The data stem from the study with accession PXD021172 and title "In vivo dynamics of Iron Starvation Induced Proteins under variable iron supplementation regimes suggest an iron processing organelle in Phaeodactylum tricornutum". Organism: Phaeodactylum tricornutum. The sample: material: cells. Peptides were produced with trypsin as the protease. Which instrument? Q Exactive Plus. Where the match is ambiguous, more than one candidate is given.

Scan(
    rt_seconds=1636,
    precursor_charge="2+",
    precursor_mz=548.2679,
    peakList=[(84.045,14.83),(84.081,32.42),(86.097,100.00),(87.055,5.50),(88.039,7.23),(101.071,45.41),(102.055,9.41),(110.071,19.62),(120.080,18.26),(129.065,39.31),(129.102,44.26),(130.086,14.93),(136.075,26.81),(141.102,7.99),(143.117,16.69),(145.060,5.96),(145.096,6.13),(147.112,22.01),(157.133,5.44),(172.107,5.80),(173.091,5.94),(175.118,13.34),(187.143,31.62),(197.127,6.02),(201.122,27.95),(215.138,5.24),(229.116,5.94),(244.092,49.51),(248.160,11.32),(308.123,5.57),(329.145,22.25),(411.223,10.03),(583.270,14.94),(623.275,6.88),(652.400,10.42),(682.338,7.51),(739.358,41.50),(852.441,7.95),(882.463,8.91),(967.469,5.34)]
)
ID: GADLGVD[+57.0215]YTK (fairly high)
Elemental formula: C47H74N12O18 | Precursor error: -2.9 ppm | Precursor neutral mass: 1094.521 Da | Residues whose order the peaks leave open: G1-A2
Assigned peaks: 84.081 -> immonium K-NH3 | 86.097 -> immonium L/I | 88.039 -> immonium D | 101.071 -> a2 | 129.065 -> b2 | 129.102 -> y1-H2O | 130.086 -> y1-NH3 | 136.075 -> immonium Y | 147.112 -> y1 | 201.122 -> int(DL-CO) | 229.116 -> int(DL) | 244.092 -> b3 | 248.160 -> y2 | 329.145 -> int(GVD[+57.0215]) | 411.223 -> y3 | 583.270 -> y4 | 682.338 -> y5 | 739.358 -> y6 | 852.441 -> y7 | 967.469 -> y8